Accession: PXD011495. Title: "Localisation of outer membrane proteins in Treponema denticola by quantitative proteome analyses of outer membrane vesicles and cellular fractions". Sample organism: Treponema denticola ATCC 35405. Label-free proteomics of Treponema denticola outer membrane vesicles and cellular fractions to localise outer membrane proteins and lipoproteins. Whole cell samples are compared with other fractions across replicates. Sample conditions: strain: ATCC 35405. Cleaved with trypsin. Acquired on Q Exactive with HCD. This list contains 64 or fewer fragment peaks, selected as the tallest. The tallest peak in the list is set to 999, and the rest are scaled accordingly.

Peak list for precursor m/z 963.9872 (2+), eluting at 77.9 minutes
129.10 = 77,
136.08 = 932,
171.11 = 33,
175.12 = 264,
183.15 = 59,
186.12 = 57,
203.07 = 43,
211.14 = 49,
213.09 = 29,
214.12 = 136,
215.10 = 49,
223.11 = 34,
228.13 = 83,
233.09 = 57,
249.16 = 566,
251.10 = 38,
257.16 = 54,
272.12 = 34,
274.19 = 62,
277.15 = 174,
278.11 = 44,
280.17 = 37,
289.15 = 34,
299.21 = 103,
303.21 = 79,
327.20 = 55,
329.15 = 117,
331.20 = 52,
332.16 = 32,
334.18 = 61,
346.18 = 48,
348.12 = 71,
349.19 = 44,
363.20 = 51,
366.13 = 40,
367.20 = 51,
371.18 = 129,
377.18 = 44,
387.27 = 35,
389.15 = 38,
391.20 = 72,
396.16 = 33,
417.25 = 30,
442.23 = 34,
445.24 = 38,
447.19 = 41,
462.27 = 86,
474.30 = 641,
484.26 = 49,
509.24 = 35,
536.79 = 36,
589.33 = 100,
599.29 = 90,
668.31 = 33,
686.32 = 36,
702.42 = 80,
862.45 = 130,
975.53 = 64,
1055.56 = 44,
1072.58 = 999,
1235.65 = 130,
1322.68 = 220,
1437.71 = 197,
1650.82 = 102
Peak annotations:
1072.58 y9
136.08 imm(Y)
474.30 y4
249.16 a2
175.12 y1
1322.68 y11
1437.71 y12
277.15 b2
214.12 int. GGV
1235.65 y10
862.45 y7
371.18 int. PLC[Carbamidomethyl]
329.15 int. GGVD
1650.82 y15
589.33 y5
599.29 int. PLC[Carbamidomethyl]ID
228.13 int. LGG
702.42 y6
391.20 b4
348.12 int. DSY-H2O
975.53 y8
274.19 y2
334.18 b3
183.15 int. PL-CO
233.09 int. SY-H2O
327.20 int. LGGV
257.16 y2-NH3
363.20 a4
211.14 int. PL
215.10 int. VD
484.26 int. PLC[Carbamidomethyl]I
1055.56 y9-NH3
203.07 int. DS
366.13 int. DSY
389.15 int. C[Carbamidomethyl]ID
251.10 int. SY
686.32 int. PLC[Carbamidomethyl]IDS
536.79 y9²⁺
387.27 y3
272.12 int. GVD
223.11 int. SY-CO
171.11 int. LG
Suggested sequence: YLGGVDSYPLC[Carbamidomethyl]IDSIVR [0.99]
Modifications: carbamidomethylation on C11; Precursor error: +2.2 ppm; Explained intensity: 85%; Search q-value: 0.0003; Precursor neutral mass: 1925.960 Da; Order taken from the database: Y1-L2